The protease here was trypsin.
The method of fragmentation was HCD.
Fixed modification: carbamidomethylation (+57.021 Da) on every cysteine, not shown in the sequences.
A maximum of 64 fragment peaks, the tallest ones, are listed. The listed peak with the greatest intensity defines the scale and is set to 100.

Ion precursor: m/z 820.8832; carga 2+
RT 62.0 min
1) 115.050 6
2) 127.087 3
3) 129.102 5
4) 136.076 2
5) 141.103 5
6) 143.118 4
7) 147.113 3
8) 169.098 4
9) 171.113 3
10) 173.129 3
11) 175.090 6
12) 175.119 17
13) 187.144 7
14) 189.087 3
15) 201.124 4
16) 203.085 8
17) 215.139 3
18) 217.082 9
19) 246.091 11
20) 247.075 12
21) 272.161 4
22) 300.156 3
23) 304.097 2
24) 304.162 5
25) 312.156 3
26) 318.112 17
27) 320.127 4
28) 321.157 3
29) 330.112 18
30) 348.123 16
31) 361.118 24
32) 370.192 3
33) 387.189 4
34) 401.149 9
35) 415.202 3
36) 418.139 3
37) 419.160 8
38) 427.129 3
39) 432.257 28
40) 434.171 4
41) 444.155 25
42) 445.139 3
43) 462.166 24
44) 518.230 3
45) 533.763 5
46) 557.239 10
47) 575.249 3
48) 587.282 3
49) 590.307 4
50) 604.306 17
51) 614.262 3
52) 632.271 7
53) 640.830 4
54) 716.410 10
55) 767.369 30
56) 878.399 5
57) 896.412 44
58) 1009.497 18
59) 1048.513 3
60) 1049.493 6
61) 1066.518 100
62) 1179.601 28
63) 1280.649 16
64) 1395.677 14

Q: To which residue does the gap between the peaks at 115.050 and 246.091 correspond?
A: Gap 131.041: methionine (M), residue mass 131.040.

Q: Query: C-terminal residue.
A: The residue is arginine (R).

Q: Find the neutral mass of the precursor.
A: First m/z − 1.00728, then × 2: 1639.752 Da.

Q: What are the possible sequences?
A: {"[Carbamyl]-AMDTLGIEYGDKER": "99%"}

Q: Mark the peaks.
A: 1066.518 y9+, 896.412 y7+, 767.369 y6+, 432.257 y3+, 1179.601 y10+, 444.155 b4-H2O+, 462.166 b4+, 361.118 b3+, 1009.497 y8+, 330.112 internal MDT-H2O, 604.306 y5+, 175.119 y1+, 348.123 internal MDT, 1280.649 y11+, 1395.677 y12+, 247.075 internal MD, 246.091 b2+, 557.239 b5-H2O+, 217.082 internal DT, 632.271 b6+, 187.144 internal TL-CO, 115.050 b1+, 1049.493 y9-NH3+, 533.763 y9++, 304.162 y2+, 878.399 y7-H2O+, 434.171 a4+, 590.307 y10++, 387.189 internal DTLG, 272.161 internal TLG, 640.830 y11++, 143.118 internal LG-CO, 575.249 b5+, 587.282 y5-NH3+, 1048.513 y9-H2O+, 171.113 internal LG, 215.139 internal TL, 189.087 internal DT-CO, 614.262 b6-H2O+, 300.156 internal GIE, 136.076 imm Y

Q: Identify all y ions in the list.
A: y1, y2, y3, y5, y6, y7, y8, y9, y10, y11 and y12.

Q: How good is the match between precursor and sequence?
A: +0.4 ppm, based on a calculated m/z of 820.8829.

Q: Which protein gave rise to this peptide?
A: Guanine nucleotide-binding protein G(o) subunit alpha (GNAO1, P09471), residues 87 to 100.